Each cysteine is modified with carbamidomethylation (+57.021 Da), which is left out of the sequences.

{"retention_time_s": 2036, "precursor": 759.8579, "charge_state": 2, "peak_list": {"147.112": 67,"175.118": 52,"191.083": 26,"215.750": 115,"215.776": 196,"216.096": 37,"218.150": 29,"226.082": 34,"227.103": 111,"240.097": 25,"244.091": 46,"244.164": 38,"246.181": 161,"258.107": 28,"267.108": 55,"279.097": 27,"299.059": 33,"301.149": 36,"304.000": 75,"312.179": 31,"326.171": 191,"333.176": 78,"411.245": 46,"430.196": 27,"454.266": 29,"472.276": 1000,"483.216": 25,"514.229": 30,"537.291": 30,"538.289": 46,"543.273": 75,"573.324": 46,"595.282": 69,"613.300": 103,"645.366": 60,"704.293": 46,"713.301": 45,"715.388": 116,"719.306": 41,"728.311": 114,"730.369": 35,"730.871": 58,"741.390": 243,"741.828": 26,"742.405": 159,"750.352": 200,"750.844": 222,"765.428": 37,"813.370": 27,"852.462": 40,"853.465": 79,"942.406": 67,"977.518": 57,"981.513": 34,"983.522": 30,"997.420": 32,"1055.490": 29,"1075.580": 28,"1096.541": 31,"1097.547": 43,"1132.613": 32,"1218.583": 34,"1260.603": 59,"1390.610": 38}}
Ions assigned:
750.84	prec-H2O++
613.30	y5+
595.28	y5-H2O+
942.41	y8+
175.12	y1+
1390.61	y12+
301.15	b3+
1218.58	y10+
1055.49	y9+
813.37	y7+
Best hit: KGDYIEAESSYTR (0.90)
Explained intensity: 13%
Cleavages seen: 7 of 12
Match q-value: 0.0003
Residues whose order the peaks leave open: G2-D3, A7-E8, S9-T12

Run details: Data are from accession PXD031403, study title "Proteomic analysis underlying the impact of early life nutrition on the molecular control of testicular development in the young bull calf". Source species: Bos taurus. Testis tissue homogenized, digested with PreOmics iST kit; label-free DDA on Q Exactive HF-X with M-Class UPLC, C18 column, 85 min gradient. Experimental condition: material: testes parenchyma. Enzymatic digestion was performed using trypsin. Peptides were fragmented with HCD.